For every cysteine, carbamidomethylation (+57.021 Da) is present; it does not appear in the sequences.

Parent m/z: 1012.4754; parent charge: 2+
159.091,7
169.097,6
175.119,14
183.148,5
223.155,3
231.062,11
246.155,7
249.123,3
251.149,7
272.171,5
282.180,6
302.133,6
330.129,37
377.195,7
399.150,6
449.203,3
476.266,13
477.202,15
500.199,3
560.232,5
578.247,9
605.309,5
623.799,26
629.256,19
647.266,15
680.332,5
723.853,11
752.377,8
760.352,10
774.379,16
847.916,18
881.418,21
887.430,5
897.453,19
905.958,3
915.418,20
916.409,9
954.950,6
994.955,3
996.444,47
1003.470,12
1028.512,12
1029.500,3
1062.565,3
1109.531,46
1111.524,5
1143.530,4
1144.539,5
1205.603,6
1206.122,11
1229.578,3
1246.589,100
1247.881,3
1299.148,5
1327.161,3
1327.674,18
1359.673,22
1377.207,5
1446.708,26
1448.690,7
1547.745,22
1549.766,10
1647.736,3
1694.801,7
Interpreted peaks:
m/z 175.119: y1 +R
m/z 246.155: y2 +A
m/z 377.195: y3 +M
m/z 476.266: y4 +V
m/z 605.309: y5 +E
m/z 752.377: y6 +F
m/z 881.418: y7 +E
m/z 996.444: y8 +D
m/z 1109.531: y9 +I
m/z 1246.589: y10 +H
m/z 623.799: y10++
m/z 1359.673: y11 +I
m/z 680.332: y11++
m/z 1446.708: y12 +S
m/z 723.853: y12++
m/z 1547.745: y13 +T
m/z 774.379: y13++
m/z 1694.801: y14 +F
m/z 847.916: y14++
m/z 897.453: y15++ +V
m/z 954.950: y16++ +D
m/z 231.062: b2 +DD
m/z 330.129: b3 +V
m/z 477.202: b4 +F
m/z 578.247: b5 +T
m/z 915.418: b8 +SIH
m/z 1028.512: b9 +I
m/z 1143.530: b10 +D
m/z 1647.736: b14
m/z 1229.578: y10-NH3
m/z 560.232: b5-H2O
m/z 647.266: b6-H2O
m/z 760.352: b7-H2O
m/z 449.203: b8-H2O++
m/z 916.409: b16-H2O++
m/z 302.133: a3
m/z 887.430: a8
m/z 1003.470: parent-H2O++
m/z 223.155: int(IH-CO)
m/z 249.123: int(FT)
m/z 251.149: int(IH)
m/z 1144.539: b10 iso1
Candidates, best first:
#1 DDVFTSIHIDEFEVMAR, 0.99
Molecular formula: C89H134N22O30S
Calculated mass: 2022.9357 Da
Precursor error: +0.3 ppm
Bond coverage: 16 of 16
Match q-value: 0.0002
Protein match: DNA-directed RNA polymerase subunit beta (rpoB, A0ABX6EIZ4)
Neutral mass: 2022.936 Da
Residues whose order the peaks leave open: none

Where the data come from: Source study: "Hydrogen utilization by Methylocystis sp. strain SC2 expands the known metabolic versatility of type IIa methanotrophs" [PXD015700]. Sample: Methylocystis hydrogenophila. Sample conditions: strain: SC2; material: cells. The digesting enzyme was trypsin. Tandem mass spectra were obtained on Q Exactive.